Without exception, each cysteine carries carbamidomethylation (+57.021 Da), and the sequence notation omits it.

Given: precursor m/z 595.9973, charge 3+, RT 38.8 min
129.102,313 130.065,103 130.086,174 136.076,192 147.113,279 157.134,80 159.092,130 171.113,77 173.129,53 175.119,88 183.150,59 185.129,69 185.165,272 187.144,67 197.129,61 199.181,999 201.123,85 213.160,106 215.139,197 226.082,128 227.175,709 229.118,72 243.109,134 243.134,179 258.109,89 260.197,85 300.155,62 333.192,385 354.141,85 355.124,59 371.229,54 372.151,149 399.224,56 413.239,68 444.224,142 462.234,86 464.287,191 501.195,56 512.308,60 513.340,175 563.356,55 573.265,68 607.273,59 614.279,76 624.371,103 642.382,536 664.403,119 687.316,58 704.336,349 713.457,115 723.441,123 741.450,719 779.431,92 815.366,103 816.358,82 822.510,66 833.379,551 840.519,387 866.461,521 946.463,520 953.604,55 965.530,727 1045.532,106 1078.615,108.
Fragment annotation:
- y1 +K, 147.113
- y2 +W, 333.192
- y3 +E, 462.234
- y5 +NQ, 704.336
- y6 +E, 833.379
- y7 +L, 946.463
- y8 +V, 1045.532
- b5, 513.340
- b6 +E, 642.382
- b7 +V, 741.450
- b7^2, 371.229
- b8 +V, 840.519
- b9 +L, 953.604
- y1-18, 129.102
- y1-17, 130.086
- y3-18, 444.224
- y4-17, 573.265
- y5-17, 687.316
- y6-18, 815.366
- y6-17, 816.358
- b6-18, 624.371
- b7-18, 723.441
- b8-18, 822.510
- a7, 713.457
- int. LG, 171.113
- int. VL-28, 185.165
- int. TL-28, 187.144
- int. TL-18, 197.129
- int. EV-28, 201.123
- int. VL, 213.160
- int. TL, 215.139
- int. EV, 229.118
- int. NQ, 243.109
- int. LE, 243.134
- int. QE, 258.109
- int. GLE, 300.155
- int. ENQ-18, 354.141
- int. ENQ, 372.151
- int. GLEV, 399.224
- int. LGLE, 413.239
- int. ENQE, 501.195
- immonium W, 159.092
Interpretation: KTLGLEVVLENQEWK
Match probability: 99%
Backbone bonds with an ion: 9 of 14
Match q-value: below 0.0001
Protein's organism: Aliivibrio salmonicida
Measured neutral mass: 1784.970 Da

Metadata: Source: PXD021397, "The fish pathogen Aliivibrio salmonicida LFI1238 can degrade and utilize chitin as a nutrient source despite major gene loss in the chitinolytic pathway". Sample: Aliivibrio salmonicida LFI1238. For digestion, trypsin was used. Note that the data were acquired on Q Exactive with HCD fragmentation.